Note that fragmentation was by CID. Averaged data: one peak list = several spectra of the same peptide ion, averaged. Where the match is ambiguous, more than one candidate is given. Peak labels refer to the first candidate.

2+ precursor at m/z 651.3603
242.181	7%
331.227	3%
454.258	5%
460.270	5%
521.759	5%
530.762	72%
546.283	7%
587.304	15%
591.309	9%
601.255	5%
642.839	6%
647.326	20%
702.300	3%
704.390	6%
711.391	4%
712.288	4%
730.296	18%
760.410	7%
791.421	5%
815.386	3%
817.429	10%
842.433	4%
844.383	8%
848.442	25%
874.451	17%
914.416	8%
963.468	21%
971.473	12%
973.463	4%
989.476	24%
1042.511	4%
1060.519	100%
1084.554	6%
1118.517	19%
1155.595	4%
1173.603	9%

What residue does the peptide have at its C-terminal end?
Lysine, K.

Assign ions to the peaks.
242.181 = b2+ | 331.227 = y3+ | 454.258 = b4+ | 460.270 = y4+ | 521.759 = y10-H2O++ | 530.762 = y10++ | 587.304 = y11++ | 591.309 = y5+ | 601.255 = internal PDGSLM | 642.839 = precursor-NH3++ | 704.390 = y6+ | 711.391 = b7+ | 791.421 = y7+ | 842.433 = b8+ | 848.442 = y8+ | 963.468 = y9+ | 971.473 = b9+ | 1042.511 = y10-H2O+ | 1060.519 = y10+ | 1084.554 = b10+ | 1155.595 = b11+ | 1173.603 = y11+

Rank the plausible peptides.
KLPDGSLMEIAK, probability 99%

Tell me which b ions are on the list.
b2, b4, b7, b8, b9, b10 and b11.

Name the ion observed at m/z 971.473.
m/z 971.473 = b9+; the first 9 residues (KLPDGSLME), charge 1+.

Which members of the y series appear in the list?
y3, y4, y5, y6, y7, y8, y9, y10 and y11.

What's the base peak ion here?
The peak at m/z 1060.519 is assigned to y10+, which represents the last 10 residues (PDGSLMEIAK), charge 1+.